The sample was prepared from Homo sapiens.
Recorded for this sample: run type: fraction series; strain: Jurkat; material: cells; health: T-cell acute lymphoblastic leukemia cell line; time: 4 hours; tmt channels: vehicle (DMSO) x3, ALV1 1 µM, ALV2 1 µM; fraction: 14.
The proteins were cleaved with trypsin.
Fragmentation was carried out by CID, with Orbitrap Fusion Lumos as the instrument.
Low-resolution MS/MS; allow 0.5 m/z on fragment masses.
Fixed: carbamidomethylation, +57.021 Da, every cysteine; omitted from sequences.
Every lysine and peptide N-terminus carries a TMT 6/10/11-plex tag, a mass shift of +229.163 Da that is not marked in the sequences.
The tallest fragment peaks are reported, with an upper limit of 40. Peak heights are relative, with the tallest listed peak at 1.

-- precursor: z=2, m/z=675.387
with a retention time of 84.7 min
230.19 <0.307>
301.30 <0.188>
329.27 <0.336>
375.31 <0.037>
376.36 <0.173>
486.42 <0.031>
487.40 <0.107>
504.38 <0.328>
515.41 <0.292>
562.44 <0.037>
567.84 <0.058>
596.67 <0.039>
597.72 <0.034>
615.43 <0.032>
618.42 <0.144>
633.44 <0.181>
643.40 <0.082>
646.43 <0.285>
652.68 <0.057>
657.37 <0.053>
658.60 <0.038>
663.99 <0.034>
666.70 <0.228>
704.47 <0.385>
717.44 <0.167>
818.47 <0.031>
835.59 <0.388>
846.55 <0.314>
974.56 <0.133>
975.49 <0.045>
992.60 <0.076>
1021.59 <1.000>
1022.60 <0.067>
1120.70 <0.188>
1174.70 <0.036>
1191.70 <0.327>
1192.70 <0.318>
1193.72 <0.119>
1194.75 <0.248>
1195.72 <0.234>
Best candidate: VWMAEQK
Probability correct: 99%
Next best: n/a
Molecular formula: C56[13C]8H102N12[15N]2O15S
Calculated monoisotopic mass: 1348.7579 Da
Residues whose order the peaks leave open: none
Assignments:
230.19 <0.307> <unknown>
301.30 <0.188> <a1>
329.27 <0.336> <b1>
375.31 <0.037> <unknown>
376.36 <0.173> <y1>
486.42 <0.031> <y2-H2O>
487.40 <0.107> <a2 or y2-NH3>
504.38 <0.328> <y2>
515.41 <0.292> <b2>
562.44 <0.037> <unknown>
567.84 <0.058> <unknown>
596.67 <0.039> <unknown>
597.72 <0.034> <unknown>
615.43 <0.032> <y3-H2O>
618.42 <0.144> <a3>
633.44 <0.181> <y3>
643.40 <0.082> <unknown>
646.43 <0.285> <b3>
652.68 <0.057> <unknown>
657.37 <0.053> <unknown>
658.60 <0.038> <unknown>
663.99 <0.034> <unknown>
666.70 <0.228> <p-H2O^2+>
704.47 <0.385> <y4>
717.44 <0.167> <b4>
818.47 <0.031> <unknown>
835.59 <0.388> <y5>
846.55 <0.314> <b5>
974.56 <0.133> <b6>
975.49 <0.045> <b6 iso1>
992.60 <0.076> <unknown>
1021.59 <1.000> <y6>
1022.60 <0.067> <y6 iso1>
1120.70 <0.188> <unknown>
1174.70 <0.036> <unknown>
1191.70 <0.327> <unknown>
1192.70 <0.318> <unknown>
1193.72 <0.119> <unknown>
1194.75 <0.248> <unknown>
1195.72 <0.234> <unknown>